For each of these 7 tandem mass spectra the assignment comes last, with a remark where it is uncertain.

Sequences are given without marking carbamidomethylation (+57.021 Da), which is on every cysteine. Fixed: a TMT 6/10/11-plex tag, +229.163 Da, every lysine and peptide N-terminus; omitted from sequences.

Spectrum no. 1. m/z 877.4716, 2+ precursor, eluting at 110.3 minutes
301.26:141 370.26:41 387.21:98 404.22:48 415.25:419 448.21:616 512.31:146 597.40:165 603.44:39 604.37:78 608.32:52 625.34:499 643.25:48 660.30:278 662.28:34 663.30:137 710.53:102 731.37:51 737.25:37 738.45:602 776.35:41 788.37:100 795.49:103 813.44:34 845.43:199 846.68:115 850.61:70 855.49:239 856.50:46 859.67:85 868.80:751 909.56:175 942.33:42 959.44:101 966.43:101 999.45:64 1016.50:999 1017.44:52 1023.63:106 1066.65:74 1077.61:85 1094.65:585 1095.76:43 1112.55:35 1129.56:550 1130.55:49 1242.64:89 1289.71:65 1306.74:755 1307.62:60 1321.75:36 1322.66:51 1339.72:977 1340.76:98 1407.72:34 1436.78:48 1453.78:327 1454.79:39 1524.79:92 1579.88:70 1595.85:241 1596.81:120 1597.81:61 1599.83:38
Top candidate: ANPIIGNGGAPDTTAR
Probability: 99%
Alternatives: nothing close
PTMs: only the fixed ones
Chemical formula: C71[13C]4H125N22[15N]O25
Calculated mass: 1752.9322 Da
Protein's organism: Rattus norvegicus
Neutral mass: 1752.929 Da
Peaks accounted for:
mz,ion
1016.50,y11
1339.72,y14
1306.74,b12
868.80,precursor-H2O²⁺
448.21,y4
738.45,b5
1094.65,b10
1129.56,y12
625.34,b4
415.25,b2
1453.78,y15
660.30,y6
845.43,y9
909.56,b7
597.40,a4
512.31,b3
301.26,b1
1023.63,b9
795.49,b6
710.53,a5
959.44,y10
966.43,b8
788.37,y8
387.21,a2
1340.76,y14 isotope
1242.64,y13
1077.61,b10-NH3
1066.65,a10
1579.88,b15
1289.71,b12-NH3
999.45,y11-NH3
1307.62,b12 isotope
608.32,b4-NH3
1017.44,y11 isotope
1322.66,y14-NH3
731.37,y7
1130.55,y12 isotope
643.25,y6-NH3
1436.78,y15-NH3
1095.76,b10 isotope
1454.79,y15 isotope
1321.75,y14-H2O
1112.55,y12-NH3
1407.72,b13

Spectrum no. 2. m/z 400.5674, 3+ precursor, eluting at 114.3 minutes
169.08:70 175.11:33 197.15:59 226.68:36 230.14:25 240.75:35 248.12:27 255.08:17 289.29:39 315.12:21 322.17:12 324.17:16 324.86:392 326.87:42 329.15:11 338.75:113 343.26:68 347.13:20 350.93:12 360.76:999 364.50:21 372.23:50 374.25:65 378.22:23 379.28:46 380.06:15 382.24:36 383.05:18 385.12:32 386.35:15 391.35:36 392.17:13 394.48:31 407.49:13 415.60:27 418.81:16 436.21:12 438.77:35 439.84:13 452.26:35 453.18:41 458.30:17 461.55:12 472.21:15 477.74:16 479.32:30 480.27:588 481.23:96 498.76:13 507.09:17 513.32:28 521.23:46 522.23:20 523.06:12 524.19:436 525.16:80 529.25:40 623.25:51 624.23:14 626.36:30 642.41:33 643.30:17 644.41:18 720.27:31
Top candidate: LHPVAMFR
Probability: 99%
Alternatives: nothing close
PTMs: only the fixed ones
Chemical formula: C53[13C]4H91N14[15N]O11S
Calculated mass: 1198.6848 Da
Neutral mass: 1198.680 Da
Peaks accounted for:
mz,ion
360.76,y6²⁺
480.27,b2
524.19,y4
338.75,b4²⁺
481.23,b2 isotope
525.16,y4 isotope
343.26,b1
374.25,b5²⁺
623.25,y5
453.18,y3
452.26,a2
175.11,y1
720.27,y6
513.32,b7²⁺
624.23,y5 isotope

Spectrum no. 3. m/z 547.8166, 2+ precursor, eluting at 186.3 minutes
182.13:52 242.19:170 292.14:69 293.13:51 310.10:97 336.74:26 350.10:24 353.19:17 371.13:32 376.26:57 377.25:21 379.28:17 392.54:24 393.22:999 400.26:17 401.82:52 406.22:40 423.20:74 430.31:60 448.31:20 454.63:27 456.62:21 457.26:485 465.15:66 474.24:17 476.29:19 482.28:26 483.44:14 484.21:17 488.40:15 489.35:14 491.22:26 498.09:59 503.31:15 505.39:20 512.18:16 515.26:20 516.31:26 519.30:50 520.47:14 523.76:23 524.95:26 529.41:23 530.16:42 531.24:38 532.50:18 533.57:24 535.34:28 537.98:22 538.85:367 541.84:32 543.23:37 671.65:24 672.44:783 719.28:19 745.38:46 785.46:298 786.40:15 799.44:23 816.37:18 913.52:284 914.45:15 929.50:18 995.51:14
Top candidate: TVLELQY
Probability: 98%
Alternatives: nothing close
PTMs: only the fixed ones
Chemical formula: C48[13C]4H84N9[15N]O15
Calculated mass: 1093.6222 Da
Neutral mass: 1093.619 Da
Peaks accounted for:
mz,ion
672.44,b4
538.85,precursor-H2O²⁺
785.46,b5
913.52,b6
310.10,y2
423.20,y3
292.14,y2-H2O
430.31,b2
182.13,y1
406.22,y3-NH3
543.23,b3
515.26,a3
914.45,b6 isotope
786.40,b5 isotope

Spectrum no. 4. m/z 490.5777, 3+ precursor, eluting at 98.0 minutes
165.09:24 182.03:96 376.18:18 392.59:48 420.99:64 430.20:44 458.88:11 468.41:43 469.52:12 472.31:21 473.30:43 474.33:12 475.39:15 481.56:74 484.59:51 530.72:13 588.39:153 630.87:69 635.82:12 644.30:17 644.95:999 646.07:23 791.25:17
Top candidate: HVVGDHADDLY
Probability: 80%
Alternatives: nothing close
Neutral mass: 1468.711 Da
Peaks accounted for:
mz,ion
644.95,b10²⁺
588.39,b9²⁺
182.03,y1
484.59,precursor-H2O³⁺
392.59,b9³⁺
473.30,b7²⁺

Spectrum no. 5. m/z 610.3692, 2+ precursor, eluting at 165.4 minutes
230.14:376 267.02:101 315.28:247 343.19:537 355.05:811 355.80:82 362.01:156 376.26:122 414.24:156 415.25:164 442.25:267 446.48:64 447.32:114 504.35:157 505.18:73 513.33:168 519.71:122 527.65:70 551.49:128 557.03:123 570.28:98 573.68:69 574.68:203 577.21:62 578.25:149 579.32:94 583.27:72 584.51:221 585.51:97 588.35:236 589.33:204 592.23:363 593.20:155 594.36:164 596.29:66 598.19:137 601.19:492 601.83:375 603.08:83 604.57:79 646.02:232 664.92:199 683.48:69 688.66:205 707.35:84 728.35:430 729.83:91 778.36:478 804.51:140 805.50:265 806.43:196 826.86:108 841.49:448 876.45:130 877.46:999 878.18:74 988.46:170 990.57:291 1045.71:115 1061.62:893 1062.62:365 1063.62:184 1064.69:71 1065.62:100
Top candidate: LVATNLFGR
Probability: 99%
Alternatives: nothing close
PTMs: only the fixed ones
Chemical formula: C53[13C]4H95N14[15N]O14
Calculated mass: 1218.7287 Da
Neutral mass: 1218.724 Da
Peaks accounted for:
mz,ion
877.46,y8
343.19,b1
601.19,precursor-H2O²⁺
778.36,y7
841.49,b6
728.35,b5
442.25,b2
315.28,a1
988.46,b7
513.33,b3
414.24,a2
1045.71,b8
707.35,y6
596.29,b4-H2O

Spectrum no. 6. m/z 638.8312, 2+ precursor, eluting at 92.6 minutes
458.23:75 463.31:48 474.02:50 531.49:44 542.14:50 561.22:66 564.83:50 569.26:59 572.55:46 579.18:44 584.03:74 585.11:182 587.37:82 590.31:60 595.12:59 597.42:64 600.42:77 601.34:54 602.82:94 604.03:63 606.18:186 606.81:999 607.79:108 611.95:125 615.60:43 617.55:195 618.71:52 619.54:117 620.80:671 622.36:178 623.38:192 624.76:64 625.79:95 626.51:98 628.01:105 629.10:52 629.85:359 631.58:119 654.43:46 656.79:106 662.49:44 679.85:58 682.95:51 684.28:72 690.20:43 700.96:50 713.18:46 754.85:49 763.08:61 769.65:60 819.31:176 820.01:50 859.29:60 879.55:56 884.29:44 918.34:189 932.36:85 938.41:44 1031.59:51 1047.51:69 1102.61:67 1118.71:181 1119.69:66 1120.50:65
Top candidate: DSEEEVIAR
Probability: 90%
Alternatives: nothing close
PTMs: only the fixed ones
Chemical formula: C50[13C]4H90N13[15N]O21
Calculated mass: 1275.6510 Da
Protein's organism: Rattus norvegicus
Neutral mass: 1275.648 Da
Peaks accounted for:
mz,ion
629.85,precursor-H2O²⁺
918.34,b6
819.31,b5
932.36,y8
587.37,y5
458.23,y4
1102.61,b8
561.22,b3
569.26,y5-H2O
1031.59,b7
690.20,b4

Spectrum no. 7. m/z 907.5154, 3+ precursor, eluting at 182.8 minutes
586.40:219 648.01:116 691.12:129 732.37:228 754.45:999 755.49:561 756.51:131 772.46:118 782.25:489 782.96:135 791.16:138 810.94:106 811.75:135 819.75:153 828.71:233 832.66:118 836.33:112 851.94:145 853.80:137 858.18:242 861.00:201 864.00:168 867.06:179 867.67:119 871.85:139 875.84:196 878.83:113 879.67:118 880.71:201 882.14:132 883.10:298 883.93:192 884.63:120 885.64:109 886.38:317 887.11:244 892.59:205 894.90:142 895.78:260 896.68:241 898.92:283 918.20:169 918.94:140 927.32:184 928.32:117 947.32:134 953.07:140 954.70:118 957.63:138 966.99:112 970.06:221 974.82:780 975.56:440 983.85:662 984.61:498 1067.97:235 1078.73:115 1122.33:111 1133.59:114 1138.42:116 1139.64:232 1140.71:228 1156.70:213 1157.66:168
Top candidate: CQNIQALVHSTVGQSLPAPLK with an M+1 precursor
Probability: 45%
Alternatives: CQN[+0.9840]IQALVHSTVGQSLPAPLK (5%)
Neutral mass: 2719.524 Da (M+1 peak)
Peaks accounted for (top candidate):
mz,ion
754.45,y5
983.85,b16²⁺
755.49,y5 isotope
1139.64,y9
586.40,y3
1156.70,b8
1157.66,b8 isotope
819.75,b13²⁺
791.16,b12²⁺
867.67,y6
954.70,y7

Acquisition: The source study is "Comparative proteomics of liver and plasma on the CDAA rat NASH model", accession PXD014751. Sample species: Rattus norvegicus. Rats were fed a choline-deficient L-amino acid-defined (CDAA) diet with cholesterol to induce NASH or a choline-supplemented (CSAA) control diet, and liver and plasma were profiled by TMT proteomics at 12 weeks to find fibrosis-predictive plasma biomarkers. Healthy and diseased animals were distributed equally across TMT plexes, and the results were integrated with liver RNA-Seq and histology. Sample conditions: strain: Han Wistar (RjHan:WI); time: 12 weeks on diet; diet: CDAA and CSAA animals mixed in one TMT plex. Proteolysis: trypsin. Mass spectrometer Orbitrap Fusion Lumos, fragmentation CID. The fragment scans are low resolution (about ±0.5 m/z).